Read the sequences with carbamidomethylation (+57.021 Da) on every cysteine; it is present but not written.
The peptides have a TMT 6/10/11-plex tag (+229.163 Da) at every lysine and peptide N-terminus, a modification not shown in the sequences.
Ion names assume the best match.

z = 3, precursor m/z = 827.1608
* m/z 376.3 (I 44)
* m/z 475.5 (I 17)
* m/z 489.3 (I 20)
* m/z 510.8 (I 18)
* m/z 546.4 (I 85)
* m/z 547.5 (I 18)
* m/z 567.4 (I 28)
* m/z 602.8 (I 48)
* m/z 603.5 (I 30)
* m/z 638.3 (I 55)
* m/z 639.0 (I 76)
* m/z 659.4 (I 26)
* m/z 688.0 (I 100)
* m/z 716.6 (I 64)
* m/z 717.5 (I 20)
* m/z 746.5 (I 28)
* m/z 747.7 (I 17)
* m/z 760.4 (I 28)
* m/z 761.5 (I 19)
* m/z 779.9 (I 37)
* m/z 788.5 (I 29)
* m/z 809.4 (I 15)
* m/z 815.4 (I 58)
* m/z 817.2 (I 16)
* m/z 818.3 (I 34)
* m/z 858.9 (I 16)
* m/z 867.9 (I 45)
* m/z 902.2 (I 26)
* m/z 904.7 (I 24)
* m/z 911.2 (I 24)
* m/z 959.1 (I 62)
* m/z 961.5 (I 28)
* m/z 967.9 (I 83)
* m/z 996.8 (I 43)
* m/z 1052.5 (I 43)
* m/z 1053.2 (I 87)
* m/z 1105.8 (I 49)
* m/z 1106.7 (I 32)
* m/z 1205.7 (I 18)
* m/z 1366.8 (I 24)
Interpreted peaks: 376.3 y1+ +K, 489.3 y2+ +I, 546.4 y3+ +G, 659.4 y4+ +L, 746.5 y5+ +S, 904.7 y7+ +GT, 961.5 y8+ +G, 1105.8 y10+ +GS, 475.5 b6++, 510.8 b7++ +A, 567.4 b8++ +L, 688.0 b11++ +AAV, 716.6 b12++ +G, 760.4 b13++ +S, 788.5 b14++ +G, 817.2 b15++ +G, 867.9 b16++ +T, 911.2 b17++ +S, 967.9 b18++ +L, 1052.5 b20++ +GI, 902.2 b17-H2O++, 602.8 y11++ or b9++, 638.3 y12++ or b10++, 858.9 b16-H2O++ or b16-NH3++, 547.5 y3+ iso1, 747.7 y5+ iso1, 1106.7 y10+ iso1
Proposed peptide: LVQIEHALAAVGSGGTSLGIK
Estimated probability: 0.99
Monoisotopic mass: 2478.4576 Da
Explained intensity: 66%
Backbone bonds with an ion: 13 of 20
Protein's organism: Paratrimastix pyriformis
Observed mass: 2478.461 Da

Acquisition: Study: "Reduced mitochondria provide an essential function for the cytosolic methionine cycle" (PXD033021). Species of origin: Paratrimastix pyriformis. Sample details: material: cells; tmt channels: differential centrifugation subcellular fractions (LOPIT). Cleaved with trypsin. Peptides were fragmented with CID and the spectra were recorded on Orbitrap Fusion. The fragment scans are low resolution (about ±0.5 m/z).